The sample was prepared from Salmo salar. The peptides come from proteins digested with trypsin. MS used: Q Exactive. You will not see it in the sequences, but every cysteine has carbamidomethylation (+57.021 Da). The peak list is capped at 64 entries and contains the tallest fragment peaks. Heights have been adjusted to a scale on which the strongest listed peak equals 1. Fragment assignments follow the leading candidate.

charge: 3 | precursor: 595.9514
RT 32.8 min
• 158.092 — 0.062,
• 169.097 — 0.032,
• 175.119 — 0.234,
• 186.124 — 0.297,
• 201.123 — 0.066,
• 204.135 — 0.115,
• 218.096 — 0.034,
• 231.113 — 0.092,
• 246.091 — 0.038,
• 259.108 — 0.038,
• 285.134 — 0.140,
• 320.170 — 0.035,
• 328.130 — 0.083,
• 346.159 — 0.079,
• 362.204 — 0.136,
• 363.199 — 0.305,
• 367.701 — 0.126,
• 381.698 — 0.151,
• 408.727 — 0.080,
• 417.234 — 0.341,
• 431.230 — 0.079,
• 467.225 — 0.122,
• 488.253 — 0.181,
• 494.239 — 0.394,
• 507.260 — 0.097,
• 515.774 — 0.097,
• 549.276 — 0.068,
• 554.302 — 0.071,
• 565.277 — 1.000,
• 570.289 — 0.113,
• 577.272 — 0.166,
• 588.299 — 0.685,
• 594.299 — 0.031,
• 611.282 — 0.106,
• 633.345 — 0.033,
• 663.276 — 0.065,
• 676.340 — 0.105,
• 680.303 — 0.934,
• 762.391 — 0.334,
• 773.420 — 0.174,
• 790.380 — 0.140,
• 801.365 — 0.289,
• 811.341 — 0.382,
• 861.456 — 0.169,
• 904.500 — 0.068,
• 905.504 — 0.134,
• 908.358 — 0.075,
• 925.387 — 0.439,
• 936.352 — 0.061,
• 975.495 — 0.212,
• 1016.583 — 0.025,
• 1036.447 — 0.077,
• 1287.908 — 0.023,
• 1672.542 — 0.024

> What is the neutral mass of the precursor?
Multiplying (m/z − 1.00728) by 3 gives a neutral mass of 1784.832 Da.

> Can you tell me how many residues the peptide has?
It contains 15 residues.

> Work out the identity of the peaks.
175.119 y_1
363.199 y_3
494.239 y_4
565.277 y_5
680.303 y_6
811.341 y_7
925.387 y_8
186.124 b_2
633.345 b_5
762.391 b_6
381.698 b_6²⁺
861.456 b_7
431.230 b_7²⁺
975.495 b_8
488.253 b_8²⁺
611.282 b_10²⁺
158.092 y_1-NH3
663.276 y_6-NH3
908.358 y_8-NH3
169.097 b_2-NH3
218.096 NM-CO internal
246.091 NM internal
320.170 YR internal
577.272 YRQE internal

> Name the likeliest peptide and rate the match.
GKYRQEVNMDAMSTR
Est. probability: 99%
Alternatives: nothing close